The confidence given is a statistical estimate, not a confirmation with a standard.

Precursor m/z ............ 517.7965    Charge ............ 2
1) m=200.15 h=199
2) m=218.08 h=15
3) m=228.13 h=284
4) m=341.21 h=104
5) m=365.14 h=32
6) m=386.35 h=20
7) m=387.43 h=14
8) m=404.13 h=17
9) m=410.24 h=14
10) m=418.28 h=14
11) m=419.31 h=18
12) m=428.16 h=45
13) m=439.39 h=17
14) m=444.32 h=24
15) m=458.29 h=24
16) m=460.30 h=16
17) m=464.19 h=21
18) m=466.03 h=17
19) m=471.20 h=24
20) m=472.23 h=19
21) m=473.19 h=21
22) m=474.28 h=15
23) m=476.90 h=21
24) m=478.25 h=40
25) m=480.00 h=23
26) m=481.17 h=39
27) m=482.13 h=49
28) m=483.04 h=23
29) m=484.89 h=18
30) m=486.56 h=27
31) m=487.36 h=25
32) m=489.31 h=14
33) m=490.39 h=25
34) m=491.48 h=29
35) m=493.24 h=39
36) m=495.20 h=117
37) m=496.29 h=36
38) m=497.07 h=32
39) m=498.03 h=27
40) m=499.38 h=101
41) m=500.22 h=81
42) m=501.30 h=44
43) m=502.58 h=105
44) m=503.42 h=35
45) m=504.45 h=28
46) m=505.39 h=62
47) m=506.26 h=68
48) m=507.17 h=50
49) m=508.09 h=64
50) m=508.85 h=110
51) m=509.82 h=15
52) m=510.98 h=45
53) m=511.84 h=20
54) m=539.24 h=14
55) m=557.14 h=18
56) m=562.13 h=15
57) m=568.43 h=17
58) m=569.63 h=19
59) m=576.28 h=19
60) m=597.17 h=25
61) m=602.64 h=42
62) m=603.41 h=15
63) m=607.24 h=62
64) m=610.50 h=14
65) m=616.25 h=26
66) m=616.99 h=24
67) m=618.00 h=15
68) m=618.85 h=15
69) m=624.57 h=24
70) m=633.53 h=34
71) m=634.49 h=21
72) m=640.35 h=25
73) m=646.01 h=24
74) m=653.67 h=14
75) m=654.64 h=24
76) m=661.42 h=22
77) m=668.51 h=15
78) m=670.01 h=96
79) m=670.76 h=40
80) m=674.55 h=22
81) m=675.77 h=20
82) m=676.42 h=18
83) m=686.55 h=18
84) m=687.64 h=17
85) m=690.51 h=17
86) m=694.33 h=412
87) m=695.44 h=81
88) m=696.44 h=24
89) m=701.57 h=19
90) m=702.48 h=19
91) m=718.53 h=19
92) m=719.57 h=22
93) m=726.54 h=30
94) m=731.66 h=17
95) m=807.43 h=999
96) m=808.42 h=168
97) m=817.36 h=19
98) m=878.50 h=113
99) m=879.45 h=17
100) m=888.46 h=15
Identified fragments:
365.14 y3
478.25 y4
607.24 y5
694.33 y6
807.43 y7
878.50 y8
228.13 b2
341.21 b3
428.16 b4
200.15 a2 or y2-H2O
508.85 prec-H2O(2+)
695.44 y6+i
808.42 y7+i
879.45 y8+i
Peptide matches:
1) [+57.0215]-VAISELFAK - 0.85
Monoisotopic mass: 1033.5808 Da | Precursor mass error: -2.3 ppm | Explained intensity: 52% | Measured neutral mass: 1033.578 Da

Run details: Sample from Rattus norvegicus. Proteins were digested with trypsin. MS2 spectra: CID, acquired on LTQ Orbitrap Elite. Expect fragment mass errors of up to 0.5 m/z.